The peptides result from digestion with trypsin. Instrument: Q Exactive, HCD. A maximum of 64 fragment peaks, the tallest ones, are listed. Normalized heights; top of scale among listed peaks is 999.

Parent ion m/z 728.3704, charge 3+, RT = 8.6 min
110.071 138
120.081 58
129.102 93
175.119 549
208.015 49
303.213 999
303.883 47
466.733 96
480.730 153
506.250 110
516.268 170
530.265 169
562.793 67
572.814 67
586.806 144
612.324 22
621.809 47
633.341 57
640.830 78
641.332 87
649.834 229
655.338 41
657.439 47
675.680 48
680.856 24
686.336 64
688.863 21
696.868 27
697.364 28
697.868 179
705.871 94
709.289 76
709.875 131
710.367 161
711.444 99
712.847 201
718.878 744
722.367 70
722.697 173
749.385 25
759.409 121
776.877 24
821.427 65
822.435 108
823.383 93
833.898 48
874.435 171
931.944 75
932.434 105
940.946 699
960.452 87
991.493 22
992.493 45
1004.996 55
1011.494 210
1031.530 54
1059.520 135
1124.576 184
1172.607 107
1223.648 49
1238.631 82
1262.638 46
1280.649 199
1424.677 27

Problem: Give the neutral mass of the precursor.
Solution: 2182.089 Da, i.e. (m/z − 1.00728) × 3.

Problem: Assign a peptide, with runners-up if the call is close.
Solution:
- GTFSHRHHVLHDQNVDKR: 99%

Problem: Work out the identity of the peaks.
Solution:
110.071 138 immonium H
120.081 58 immonium F
129.102 93 n/a
175.119 549 y1
208.015 49 n/a
303.213 999 y2
303.883 47 n/a
466.733 96 n/a
480.730 153 b8++
506.250 110 y8++
516.268 170 n/a
530.265 169 b9++
562.793 67 y9++
572.814 67 n/a
586.806 144 b10++
612.324 22 y10++
621.809 47 n/a
633.341 57 n/a
640.830 78 n/a
641.332 87 n/a
649.834 229 n/a
655.338 41 b11++
657.439 47 n/a
675.680 48 y16+++
680.856 24 y11++
686.336 64 b6
688.863 21 n/a
696.868 27 n/a
697.364 28 n/a
697.868 179 n/a
705.871 94 n/a
709.289 76 n/a
709.875 131 n/a
710.367 161 n/a
711.444 99 n/a
712.847 201 b12++
718.878 744 n/a
722.367 70 prec-H2O+++
722.697 173 prec-NH3+++
749.385 25 y12++
759.409 121 y6
776.877 24 b13++
821.427 65 n/a
822.435 108 n/a
823.383 93 n/a
833.898 48 b14++
874.435 171 y7
931.944 75 b16-H2O++
932.434 105 b16-NH3++
940.946 699 b16++
960.452 87 b8
991.493 22 n/a
992.493 45 n/a
1004.996 55 b17++
1011.494 210 y8
1031.530 54 a9
1059.520 135 b9
1124.576 184 y9
1172.607 107 b10
1223.648 49 y10
1238.631 82 n/a
1262.638 46 n/a
1280.649 199 n/a
1424.677 27 b12